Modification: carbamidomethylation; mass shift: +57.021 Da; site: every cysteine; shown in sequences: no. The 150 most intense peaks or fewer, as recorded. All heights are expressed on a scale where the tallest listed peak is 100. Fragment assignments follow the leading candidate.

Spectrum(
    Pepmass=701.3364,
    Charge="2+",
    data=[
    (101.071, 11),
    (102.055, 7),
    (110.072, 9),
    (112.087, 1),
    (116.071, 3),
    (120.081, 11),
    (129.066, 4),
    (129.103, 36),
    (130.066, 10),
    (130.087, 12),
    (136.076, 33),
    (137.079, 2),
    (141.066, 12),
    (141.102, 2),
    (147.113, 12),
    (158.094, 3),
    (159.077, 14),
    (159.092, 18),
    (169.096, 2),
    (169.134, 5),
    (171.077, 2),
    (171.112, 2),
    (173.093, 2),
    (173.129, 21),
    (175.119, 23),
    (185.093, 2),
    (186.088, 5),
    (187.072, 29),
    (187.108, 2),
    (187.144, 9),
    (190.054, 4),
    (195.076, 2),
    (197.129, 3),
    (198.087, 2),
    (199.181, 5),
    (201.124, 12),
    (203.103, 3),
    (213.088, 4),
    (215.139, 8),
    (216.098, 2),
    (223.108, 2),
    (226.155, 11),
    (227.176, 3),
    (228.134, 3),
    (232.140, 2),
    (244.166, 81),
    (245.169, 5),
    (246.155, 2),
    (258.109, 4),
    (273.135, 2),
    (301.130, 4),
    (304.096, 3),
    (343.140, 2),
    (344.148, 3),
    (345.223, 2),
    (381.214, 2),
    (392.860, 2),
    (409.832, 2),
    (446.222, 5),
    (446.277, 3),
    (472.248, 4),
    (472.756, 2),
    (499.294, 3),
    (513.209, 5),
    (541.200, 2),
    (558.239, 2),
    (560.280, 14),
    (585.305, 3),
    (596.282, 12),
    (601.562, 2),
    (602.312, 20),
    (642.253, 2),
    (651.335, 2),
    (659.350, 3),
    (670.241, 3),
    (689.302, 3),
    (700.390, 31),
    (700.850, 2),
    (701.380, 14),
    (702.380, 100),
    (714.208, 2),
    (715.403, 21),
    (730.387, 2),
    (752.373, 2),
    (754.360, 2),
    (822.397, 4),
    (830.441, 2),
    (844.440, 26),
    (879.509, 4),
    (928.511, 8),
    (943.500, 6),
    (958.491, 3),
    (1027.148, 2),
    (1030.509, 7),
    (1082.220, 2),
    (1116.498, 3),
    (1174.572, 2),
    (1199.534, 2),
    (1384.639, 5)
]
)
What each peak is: 102.055 immonium E, 129.103 y1-H2O, 130.087 y1-NH3, 147.113 y1, 159.077 a2, 159.092 immonium W, 187.072 b2, 226.155 y2-H2O, 244.166 y2, 245.169 y2 isotope, 258.109 b3, 446.222 y4, 541.200 b5-NH3, 558.239 b5, 602.312 y6, 670.241 b6-NH3, 715.403 y7, 844.440 y8, 1030.509 y9
Interpretation: GEANWELGVSDPK
Certainty: 0.99
Could also be: none
Chemical formula: C61H92N16O22; Calculated monoisotopic mass: 1400.6572 Da; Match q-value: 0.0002; From protein: Nucleolar protein 56 (Tb08.10J17.600, Q580Z5); Species: Trypanosoma brucei

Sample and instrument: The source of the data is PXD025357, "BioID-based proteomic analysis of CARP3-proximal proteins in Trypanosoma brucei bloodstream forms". Sample from Trypanosoma brucei. Sample details: material: cells; time: bloodstream form. For digestion, trypsin was used. Instrument: Q Exactive. Charge deconvolution was applied to those fragments whose charge was readable.